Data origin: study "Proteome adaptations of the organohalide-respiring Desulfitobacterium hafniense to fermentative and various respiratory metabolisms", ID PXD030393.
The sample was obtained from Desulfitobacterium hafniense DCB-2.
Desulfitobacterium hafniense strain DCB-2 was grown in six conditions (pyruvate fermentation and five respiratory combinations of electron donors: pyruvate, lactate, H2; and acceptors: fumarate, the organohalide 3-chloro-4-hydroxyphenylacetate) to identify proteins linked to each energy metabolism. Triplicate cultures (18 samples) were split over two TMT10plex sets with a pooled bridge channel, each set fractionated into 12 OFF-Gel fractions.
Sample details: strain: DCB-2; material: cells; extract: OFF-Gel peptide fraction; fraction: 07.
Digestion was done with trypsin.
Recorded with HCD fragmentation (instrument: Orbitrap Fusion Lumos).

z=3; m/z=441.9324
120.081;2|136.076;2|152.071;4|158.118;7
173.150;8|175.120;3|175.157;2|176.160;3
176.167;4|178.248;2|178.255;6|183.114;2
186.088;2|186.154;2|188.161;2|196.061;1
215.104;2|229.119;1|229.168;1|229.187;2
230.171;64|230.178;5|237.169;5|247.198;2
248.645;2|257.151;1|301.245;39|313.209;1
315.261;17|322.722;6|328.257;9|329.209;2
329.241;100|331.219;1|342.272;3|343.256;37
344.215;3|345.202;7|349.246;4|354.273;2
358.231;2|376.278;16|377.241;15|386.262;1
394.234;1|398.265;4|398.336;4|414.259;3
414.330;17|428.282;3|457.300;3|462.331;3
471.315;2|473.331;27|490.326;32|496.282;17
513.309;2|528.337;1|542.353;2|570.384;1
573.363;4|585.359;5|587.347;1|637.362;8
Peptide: [+229.1629]-FLM[+15.9949]VDPK[+229.1629] (0.95)
Calculated mass: 1322.7674 Da; Mass error: +6.0 ppm; Explained intensity: 34%; Backbone bonds with an ion: 5 of 6; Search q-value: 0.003; From protein: Cell divisionFtsK/SpoIIIE (Dhaf_2954, B8FYQ4); Residues: 573-579; Precursor neutral mass: 1322.775 Da; Order not fixed by the main ion series: V4-D5
Labelled peaks: 120.08 Imm-F | 230.17 tag ion | 237.17 y2^2+ | 344.22 y4^2+ | 349.25 a1 | 376.28 y1 | 377.24 b1 | 462.33 a2 | 473.33 y2 | 490.33 b2 | 573.36 b3-CH4SO | 637.36 b3